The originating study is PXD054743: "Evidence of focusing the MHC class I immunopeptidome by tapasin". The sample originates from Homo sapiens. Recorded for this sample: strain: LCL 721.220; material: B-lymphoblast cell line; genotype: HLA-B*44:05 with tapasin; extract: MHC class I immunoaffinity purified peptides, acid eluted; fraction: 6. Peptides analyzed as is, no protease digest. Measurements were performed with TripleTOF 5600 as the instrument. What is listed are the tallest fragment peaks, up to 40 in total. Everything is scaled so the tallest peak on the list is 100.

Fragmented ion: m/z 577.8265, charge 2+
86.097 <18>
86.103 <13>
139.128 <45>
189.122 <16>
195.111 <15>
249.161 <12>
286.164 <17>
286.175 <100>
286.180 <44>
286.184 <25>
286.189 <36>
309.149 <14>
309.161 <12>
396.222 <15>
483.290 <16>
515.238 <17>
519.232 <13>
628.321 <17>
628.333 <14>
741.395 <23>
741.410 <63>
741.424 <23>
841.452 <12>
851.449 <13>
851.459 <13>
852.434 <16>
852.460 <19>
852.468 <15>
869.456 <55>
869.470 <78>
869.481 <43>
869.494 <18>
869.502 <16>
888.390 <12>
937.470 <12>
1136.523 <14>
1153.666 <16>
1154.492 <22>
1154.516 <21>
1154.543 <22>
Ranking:
- KEQELLQPGI - confident, 99%
Molecular formula: C51H87N13O17 | Monoisotopic mass: 1153.6343 Da | Share of listed intensity explained: 35% | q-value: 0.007 | Source protein: Phosphoinositide 3-kinase regulatory subunit 5 (PIK3R5, Q8WYR1) | Protein positions: 307-316 | Order not fixed by the main ion series: K1-E4, G9-I10
Peak identities:
y3+ 286.175
b7+ 869.470
b6+ 741.410
imm(L/I) 86.097
b4+ 515.238
b7-NH3+ 852.434
y2+ 189.122
y4-H2O+ 396.222
b5+ 628.333
b7-H2O+ 851.459